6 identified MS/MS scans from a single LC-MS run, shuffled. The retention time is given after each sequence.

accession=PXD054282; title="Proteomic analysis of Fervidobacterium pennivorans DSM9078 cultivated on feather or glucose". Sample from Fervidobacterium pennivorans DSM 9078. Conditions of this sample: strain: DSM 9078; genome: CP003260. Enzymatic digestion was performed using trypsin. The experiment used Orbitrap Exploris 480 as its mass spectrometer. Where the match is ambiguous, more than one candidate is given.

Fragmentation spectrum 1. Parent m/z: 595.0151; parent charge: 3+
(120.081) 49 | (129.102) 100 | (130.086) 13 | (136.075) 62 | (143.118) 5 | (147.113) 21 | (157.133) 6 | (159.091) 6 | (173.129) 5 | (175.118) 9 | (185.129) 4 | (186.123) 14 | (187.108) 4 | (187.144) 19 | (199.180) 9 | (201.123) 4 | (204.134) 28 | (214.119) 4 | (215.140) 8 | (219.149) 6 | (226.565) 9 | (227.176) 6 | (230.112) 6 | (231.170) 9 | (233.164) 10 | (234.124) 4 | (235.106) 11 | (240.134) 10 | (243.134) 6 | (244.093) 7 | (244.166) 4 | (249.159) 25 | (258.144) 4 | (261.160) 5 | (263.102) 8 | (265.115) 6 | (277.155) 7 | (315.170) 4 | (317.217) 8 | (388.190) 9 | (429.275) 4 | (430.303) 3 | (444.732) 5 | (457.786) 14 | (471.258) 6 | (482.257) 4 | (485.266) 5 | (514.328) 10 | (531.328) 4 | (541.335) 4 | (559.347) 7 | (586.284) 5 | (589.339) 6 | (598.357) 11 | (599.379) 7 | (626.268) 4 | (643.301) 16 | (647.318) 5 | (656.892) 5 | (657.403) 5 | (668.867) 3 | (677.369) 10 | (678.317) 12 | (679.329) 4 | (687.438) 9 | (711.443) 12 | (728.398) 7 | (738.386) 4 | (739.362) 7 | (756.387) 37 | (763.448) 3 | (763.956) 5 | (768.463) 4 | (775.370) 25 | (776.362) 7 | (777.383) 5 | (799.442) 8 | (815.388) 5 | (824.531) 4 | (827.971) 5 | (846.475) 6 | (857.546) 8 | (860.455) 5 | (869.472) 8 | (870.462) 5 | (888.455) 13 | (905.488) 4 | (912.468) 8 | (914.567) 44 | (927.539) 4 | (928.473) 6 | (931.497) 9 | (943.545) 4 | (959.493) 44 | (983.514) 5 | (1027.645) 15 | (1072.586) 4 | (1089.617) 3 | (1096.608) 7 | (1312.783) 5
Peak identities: 147.113 y1+ | 204.134 y2+ | 317.217 y3+ | 430.303 y4+ | 559.347 y5+ | 687.438 y6+ | 857.546 y8+ | 429.275 y8++ | 914.567 y9+ | 457.786 y9++ | 1027.645 y10+ | 514.328 y10++ | 599.379 y12++ | 1312.783 y13+ | 656.892 y13++ | 763.448 y15++ | 827.971 y16++ | 258.144 b2+ | 471.258 b4+ | 586.284 b5+ | 643.301 b6+ | 756.387 b7+ | 869.472 b8+ | 983.514 b10+ | 1096.608 b11+ | 677.369 b13++ | 129.102 y1-H2O+ | 130.086 y1-NH3+ | 186.123 y2-H2O+ | 187.108 y2-NH3+ | 541.335 y5-H2O+ | 240.134 b2-H2O+ | 739.362 b7-NH3+ | 589.339 parent-NH3+++ | 763.956 y15++ isotope
Potential peptides:
1. KENVDGLIGGLKEILGK, high
Recorded at 81.8 min

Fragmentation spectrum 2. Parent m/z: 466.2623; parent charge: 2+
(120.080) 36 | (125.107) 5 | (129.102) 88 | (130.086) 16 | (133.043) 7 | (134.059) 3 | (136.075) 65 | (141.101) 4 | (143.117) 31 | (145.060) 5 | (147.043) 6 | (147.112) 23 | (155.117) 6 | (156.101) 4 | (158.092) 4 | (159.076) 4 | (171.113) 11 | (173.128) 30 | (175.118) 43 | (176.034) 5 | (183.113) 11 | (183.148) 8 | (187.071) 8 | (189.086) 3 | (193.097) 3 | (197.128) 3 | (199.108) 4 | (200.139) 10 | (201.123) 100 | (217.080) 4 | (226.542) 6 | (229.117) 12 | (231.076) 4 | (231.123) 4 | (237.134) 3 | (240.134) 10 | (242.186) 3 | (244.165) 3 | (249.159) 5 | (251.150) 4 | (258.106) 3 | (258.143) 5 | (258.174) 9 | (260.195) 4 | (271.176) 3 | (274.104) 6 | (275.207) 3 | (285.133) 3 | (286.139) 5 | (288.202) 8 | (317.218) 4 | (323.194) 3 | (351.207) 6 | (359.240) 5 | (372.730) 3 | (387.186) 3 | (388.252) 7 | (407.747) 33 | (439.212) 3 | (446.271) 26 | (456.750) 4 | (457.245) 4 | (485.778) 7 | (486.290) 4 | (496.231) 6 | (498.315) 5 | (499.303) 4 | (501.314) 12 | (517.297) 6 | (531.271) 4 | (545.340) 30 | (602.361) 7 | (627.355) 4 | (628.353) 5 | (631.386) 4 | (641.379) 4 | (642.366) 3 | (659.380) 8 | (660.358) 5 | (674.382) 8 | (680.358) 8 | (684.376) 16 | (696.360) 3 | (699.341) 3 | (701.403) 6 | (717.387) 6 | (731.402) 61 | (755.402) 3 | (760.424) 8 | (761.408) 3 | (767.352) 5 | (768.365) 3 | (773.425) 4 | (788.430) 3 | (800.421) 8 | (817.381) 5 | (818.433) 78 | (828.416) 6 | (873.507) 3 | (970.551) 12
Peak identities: 175.118 y1+ | 288.202 y2+ | 359.240 y3+ | 446.271 y4+ | 545.340 y5+ | 674.382 y6+ | 731.402 y7+ | 818.433 y8+ | 201.123 b2+ | 258.143 b3+ | 387.186 b4+ | 158.092 y1-NH3+ | 271.176 y2-NH3+ | 800.421 y8-H2O+ | 183.113 b2-H2O+ | 240.134 b3-H2O+ | 173.128 a2+ | 274.104 int SGE | 286.139 int GEV
Potential peptides:
1. LSGEVSAIR, high
Recorded at 29.5 min

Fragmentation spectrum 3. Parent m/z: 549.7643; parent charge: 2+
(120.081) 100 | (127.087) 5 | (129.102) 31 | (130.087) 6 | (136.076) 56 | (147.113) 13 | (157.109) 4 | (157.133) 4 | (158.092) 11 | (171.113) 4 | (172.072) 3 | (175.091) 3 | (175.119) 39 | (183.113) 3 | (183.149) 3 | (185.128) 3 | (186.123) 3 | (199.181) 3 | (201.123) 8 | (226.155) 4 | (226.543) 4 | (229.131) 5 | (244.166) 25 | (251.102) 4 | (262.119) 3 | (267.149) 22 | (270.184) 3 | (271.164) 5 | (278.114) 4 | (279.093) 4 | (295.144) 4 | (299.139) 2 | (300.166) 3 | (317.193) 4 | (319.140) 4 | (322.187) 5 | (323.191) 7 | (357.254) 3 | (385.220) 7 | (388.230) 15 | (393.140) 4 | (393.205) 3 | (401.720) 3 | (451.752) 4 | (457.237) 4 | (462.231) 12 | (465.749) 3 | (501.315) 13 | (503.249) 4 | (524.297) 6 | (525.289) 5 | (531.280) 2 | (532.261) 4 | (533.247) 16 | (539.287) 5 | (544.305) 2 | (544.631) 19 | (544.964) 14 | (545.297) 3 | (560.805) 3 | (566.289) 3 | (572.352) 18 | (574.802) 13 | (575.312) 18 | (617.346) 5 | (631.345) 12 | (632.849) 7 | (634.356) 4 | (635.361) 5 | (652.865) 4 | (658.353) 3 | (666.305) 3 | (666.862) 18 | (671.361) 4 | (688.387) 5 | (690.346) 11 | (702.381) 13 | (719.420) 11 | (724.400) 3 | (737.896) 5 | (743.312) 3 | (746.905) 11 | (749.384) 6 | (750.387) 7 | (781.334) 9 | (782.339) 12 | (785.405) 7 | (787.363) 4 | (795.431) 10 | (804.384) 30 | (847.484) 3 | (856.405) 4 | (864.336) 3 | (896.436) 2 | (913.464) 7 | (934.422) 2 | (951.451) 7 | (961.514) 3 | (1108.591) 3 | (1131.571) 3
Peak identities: 175.119 y1+ | 462.231 y4+ | 575.312 y5+ | 690.346 y6+ | 804.384 y7+ | 951.451 y8+ | 295.144 b2+ | 157.109 y1-H2O+ | 158.092 y1-NH3+ | 787.363 y7-NH3+ | 934.422 y8-NH3+ | 267.149 a2+ | 120.081 immonium F
Potential peptides:
1. FFNDISAER, high
Likely interfering peptide: RLDRFNQFAIAAAR, charge 3, m/z 550.31; its peaks: 317.193 y3+ | 385.220 b3+ | 388.230 y4+ | 501.315 y5+ | 572.352 y6+ | 688.387 b5+ | 719.420 y7+ | 847.484 y8+ | 1108.591 y10+
Recorded at 49.2 min

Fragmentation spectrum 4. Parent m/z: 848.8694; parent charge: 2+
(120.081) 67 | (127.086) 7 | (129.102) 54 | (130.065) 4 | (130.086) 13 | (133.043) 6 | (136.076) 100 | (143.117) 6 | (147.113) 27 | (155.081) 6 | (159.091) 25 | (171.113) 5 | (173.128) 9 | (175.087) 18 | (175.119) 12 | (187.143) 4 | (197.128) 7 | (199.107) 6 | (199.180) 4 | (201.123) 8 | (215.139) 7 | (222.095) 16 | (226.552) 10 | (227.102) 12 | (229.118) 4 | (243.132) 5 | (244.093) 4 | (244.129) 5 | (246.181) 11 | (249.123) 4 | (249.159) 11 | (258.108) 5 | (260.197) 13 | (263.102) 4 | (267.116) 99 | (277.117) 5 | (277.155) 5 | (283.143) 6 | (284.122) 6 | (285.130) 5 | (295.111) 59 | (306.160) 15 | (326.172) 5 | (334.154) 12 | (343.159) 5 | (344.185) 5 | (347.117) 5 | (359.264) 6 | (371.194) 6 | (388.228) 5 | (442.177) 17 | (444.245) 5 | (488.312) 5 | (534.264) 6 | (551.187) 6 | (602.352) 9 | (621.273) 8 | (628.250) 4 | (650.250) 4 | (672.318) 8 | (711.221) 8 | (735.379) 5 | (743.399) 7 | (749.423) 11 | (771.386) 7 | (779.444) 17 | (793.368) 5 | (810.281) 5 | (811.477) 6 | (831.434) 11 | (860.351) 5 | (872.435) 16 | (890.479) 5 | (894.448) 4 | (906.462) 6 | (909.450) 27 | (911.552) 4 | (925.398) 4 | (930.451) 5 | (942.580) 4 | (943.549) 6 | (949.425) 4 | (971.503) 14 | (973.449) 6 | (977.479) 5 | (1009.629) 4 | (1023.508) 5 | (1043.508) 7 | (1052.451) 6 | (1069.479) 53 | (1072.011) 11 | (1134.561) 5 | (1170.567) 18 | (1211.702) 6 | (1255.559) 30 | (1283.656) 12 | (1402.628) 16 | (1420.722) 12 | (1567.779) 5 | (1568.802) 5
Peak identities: 147.113 y1+ | 260.197 y2+ | 359.264 y3+ | 488.312 y4+ | 602.352 y5+ | 749.423 y6+ | 909.450 y7+ | 1069.479 y8+ | 1255.559 y9+ | 1402.628 y10+ | 295.111 b2+ | 442.177 b3+ | 129.102 y1-H2O+ | 130.086 y1-NH3+ | 1052.451 y8-NH3+ | 267.116 a2+ | 201.123 int EV-CO | 229.118 int EV | 244.093 int NE | 306.160 int FW-CO | 334.154 int FW | 343.159 int NEV | 347.117 int WC[+57.0215] | 120.081 immonium F | 133.043 immonium C(cam) | 136.076 immonium Y | 159.091 immonium W
Potential peptides:
1. MYFWC[+57.0215]C[+57.0215]FNEVLK, high
Recorded at 98.5 min

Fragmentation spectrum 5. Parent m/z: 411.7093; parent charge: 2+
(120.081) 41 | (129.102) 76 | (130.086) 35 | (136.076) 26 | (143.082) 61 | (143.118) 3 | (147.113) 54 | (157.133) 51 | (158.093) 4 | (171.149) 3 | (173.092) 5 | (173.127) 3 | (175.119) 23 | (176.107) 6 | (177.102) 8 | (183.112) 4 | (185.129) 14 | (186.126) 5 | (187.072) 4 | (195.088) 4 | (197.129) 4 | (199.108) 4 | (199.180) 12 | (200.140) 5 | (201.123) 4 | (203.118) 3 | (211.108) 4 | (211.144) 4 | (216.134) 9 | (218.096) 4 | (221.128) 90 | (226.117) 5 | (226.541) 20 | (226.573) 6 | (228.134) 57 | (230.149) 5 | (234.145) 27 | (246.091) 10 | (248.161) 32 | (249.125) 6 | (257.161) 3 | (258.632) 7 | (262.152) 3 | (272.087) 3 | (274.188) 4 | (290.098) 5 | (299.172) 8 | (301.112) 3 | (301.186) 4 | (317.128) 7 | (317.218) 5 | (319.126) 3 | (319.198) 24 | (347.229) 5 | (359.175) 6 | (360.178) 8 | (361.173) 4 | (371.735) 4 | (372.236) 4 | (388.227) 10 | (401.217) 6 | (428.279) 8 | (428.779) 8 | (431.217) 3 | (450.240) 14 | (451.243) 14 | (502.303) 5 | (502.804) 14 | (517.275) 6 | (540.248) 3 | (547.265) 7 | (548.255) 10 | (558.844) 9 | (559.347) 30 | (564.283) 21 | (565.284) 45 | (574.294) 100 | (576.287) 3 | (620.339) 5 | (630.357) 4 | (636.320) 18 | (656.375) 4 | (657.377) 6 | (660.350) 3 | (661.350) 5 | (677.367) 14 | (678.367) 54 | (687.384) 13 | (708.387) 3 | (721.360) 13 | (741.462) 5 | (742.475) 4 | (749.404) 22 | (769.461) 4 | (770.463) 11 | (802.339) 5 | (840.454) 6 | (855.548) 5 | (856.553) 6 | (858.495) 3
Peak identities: 175.119 y1+ | 274.188 y2+ | 388.227 y3+ | 517.275 y4+ | 574.294 y5+ | 721.360 y6+ | 249.125 b2+ | 158.093 y1-NH3+ | 257.161 y2-NH3+ | 221.128 a2+ | 301.112 int GEN | 120.081 immonium F
Potential peptides:
1. TFGENVR, high
Likely interfering peptide: AALNMATK, charge 2, m/z 410.22; its peaks: 143.082 b2+ | 147.113 y1+ | 248.161 y2+ | 319.198 y3+ | 450.240 y4+ | 564.283 y5+ | 677.367 y6+
Recorded at 23.0 min

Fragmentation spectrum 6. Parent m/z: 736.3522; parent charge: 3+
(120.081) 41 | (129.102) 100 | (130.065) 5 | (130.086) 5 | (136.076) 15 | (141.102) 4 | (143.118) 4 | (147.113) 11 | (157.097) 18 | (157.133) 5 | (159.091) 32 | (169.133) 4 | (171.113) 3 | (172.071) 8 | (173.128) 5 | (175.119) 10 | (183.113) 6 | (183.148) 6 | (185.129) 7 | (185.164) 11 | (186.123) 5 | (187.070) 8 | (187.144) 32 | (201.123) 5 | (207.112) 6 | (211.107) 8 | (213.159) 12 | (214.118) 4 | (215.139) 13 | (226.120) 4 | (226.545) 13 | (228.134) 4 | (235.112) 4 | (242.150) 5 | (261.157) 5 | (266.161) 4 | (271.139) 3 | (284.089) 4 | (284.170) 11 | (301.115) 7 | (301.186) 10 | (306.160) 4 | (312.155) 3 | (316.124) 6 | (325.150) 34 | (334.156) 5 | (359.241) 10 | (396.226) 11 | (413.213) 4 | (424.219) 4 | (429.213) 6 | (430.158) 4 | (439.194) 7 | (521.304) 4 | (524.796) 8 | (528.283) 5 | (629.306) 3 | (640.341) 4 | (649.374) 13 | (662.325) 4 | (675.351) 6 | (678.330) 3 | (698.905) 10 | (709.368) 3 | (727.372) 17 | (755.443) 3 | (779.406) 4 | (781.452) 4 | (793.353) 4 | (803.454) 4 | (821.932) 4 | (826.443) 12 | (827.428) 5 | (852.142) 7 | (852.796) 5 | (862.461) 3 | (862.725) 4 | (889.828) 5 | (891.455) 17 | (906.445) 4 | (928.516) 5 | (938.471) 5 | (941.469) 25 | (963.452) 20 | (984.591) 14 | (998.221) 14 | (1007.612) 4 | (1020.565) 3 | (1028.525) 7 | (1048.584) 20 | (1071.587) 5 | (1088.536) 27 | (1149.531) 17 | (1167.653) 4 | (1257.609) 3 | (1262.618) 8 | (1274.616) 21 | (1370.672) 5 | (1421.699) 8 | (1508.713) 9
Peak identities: 147.113 y1+ | 284.170 y2+ | 413.213 y3+ | 207.112 y3++ | 640.341 y5+ | 727.372 y6+ | 826.443 y7+ | 941.469 y8+ | 1088.536 y9+ | 1274.616 y10+ | 1508.713 y12+ | 157.097 b2+ | 271.139 b3+ | 130.086 y1-NH3+ | 266.161 y2-H2O+ | 709.368 y6-H2O+ | 439.194 b5-H2O+ | 129.102 a2+ | 301.115 int NGE | 430.158 int NGEE | 120.081 immonium F | 159.091 immonium W
Potential peptides:
1. GVNGEELSFWFDVSNLEHK, high
Recorded at 95.8 min